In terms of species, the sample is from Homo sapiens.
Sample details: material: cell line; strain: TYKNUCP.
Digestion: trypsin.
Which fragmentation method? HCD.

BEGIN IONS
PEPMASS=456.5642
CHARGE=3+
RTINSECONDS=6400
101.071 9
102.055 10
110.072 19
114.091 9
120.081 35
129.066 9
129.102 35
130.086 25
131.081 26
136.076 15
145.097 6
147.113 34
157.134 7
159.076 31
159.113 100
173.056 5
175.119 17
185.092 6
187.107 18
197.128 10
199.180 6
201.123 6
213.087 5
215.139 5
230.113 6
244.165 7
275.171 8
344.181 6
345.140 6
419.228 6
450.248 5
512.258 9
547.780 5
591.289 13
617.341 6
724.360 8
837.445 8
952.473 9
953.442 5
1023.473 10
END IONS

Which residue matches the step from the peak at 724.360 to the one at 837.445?
It works out to 113.085, which fits leucine or isoleucine (L/I) (residue mass 113.084).

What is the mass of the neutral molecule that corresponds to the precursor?
1366.671 Da, i.e. (m/z − 1.00728) × 3.

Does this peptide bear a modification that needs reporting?
No reportable modification.

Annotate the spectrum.
| m/z | ion |
|---|---|
| 147.113 | y1 +K |
| 724.360 | y5 |
| 837.445 | y6 +I |
| 419.228 | y6(2+) |
| 952.473 | y7 +D |
| 512.258 | y8(2+) +A |
| 547.780 | y9(2+) +A |
| 591.289 | y10(2+) +S |
| 187.107 | b2 +SV |
| 129.102 | y1-18 |
| 130.086 | y1-17 |
| 159.113 | a2 |
| 131.081 | SA-28 internal |
| 159.076 | SA internal |
| 230.113 | SAA internal |
| 345.140 | SAAD internal |
| 102.055 | imm. E |
| 136.076 | imm. Y |

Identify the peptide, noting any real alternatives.
  SVSAADIERYEK: very strong, 99%

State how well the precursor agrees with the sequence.
The deviation from the calculated m/z of 456.5649 is -1.5 ppm.

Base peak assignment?
m/z 159.113: a2, the first 2 residues (SV), charge 1+, minus CO.

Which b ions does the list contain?
b2.